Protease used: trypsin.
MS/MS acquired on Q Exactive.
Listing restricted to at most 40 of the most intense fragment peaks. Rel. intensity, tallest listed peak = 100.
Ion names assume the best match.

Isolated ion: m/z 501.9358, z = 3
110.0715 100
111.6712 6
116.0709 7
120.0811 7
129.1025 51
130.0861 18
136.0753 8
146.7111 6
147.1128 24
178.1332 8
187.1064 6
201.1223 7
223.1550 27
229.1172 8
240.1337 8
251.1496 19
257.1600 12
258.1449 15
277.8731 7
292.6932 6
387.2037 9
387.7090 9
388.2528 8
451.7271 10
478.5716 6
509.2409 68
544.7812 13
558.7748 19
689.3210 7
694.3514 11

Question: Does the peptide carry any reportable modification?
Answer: No, there is none to report.

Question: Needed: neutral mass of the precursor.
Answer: Result 1502.786 Da; calc: (m/z − 1.00728) × 3.

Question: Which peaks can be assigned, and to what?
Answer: 147.1128 = y1 +K | 388.2528 = y3 +IQ | 251.1496 = b2 +HL | 240.1337 = b4++ +DL | 694.3514 = b6 +NT | 451.7271 = b8++ +HA | 509.2409 = b9++ +D | 558.7748 = b10++ +V | 129.1025 = y1-H2O | 130.0861 = y1-NH3 | 257.1600 = y2-H2O | 258.1449 = y2-NH3 | 223.1550 = a2 | 201.1223 = int LD-CO | 229.1172 = int LD | 110.0715 = imm. H

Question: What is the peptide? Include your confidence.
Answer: HLDLNTHADVIQK
Estimated confidence: 0.99

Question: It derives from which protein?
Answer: Isocitrate dehydrogenase [NAD] subunit, mitochondrial (LOC103515694, A0A1S3DCF1), residues 264 to 276.